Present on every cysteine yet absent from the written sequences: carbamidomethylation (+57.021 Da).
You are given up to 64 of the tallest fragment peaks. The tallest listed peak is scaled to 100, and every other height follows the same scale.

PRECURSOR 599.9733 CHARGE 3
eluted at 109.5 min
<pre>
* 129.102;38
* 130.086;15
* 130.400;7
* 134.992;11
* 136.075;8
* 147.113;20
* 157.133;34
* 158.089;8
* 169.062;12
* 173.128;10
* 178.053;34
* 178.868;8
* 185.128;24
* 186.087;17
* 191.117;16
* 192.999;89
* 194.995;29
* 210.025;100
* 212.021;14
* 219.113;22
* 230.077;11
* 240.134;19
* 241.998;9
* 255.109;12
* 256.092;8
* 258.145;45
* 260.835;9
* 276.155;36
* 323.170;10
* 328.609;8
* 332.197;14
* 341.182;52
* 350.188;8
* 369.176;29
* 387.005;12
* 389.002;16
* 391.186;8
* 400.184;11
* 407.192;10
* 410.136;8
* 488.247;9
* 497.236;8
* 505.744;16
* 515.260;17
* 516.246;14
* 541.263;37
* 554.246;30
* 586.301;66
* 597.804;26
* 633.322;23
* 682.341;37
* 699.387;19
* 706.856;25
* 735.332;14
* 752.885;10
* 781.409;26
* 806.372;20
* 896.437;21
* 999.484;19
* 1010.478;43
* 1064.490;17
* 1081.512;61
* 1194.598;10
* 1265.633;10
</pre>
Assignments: 147.113 y_1 +K, 276.155 y_2 +E, 391.186 y_3 +D, 554.246 y_4 +Y, 682.341 y_5 +K, 781.409 y_6 +V, 896.437 y_7 +D, 1010.478 y_8 +N, 505.744 y_8 2+, 1081.512 y_9 +A, 541.263 y_9 2+, 1194.598 y_10 +I, 597.804 y_10 2+, 1265.633 y_11 +A, 633.322 y_11 2+, 706.856 y_12 2+ +F, 186.087 b_2 +QG, 129.102 y_1-H2O, 130.086 y_1-NH3, 258.145 y_2-H2O, 1064.490 y_9-NH3, 169.062 b_2-NH3, 255.109 b_3-H2O, 256.092 b_3-NH3, 369.176 b_4-NH3, 515.260 b_5-H2O, 516.246 b_5-NH3, 586.301 b_6-H2O, 699.387 b_7-H2O, 999.484 b_10-H2O, 157.133 internal-AI-CO, 185.128 internal-AI, 191.117 internal-FA-CO, 219.113 internal-FA, 230.077 internal-ND, 332.197 internal-LFA, 400.184 internal-ANDV, 407.192 internal-KYD, 136.075 immonium Y
Potential peptides:
#1 QGSLFAIANDVKYDEK: very high, 99%
Modified residues: none; Chemical formula: C80H124N20O27; Calculated monoisotopic mass: 1796.8945 Da; Precursor error: +2.0 ppm; Intensity explained: 64%; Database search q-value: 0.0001; Order taken from the database: Q1-G2, S3-L4

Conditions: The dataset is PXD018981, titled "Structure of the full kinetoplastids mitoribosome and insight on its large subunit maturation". The study's record names Leishmania tarentolae and Trypanosoma cruzi cruzi. The protease used was trypsin. Acquisition was done on Q Exactive.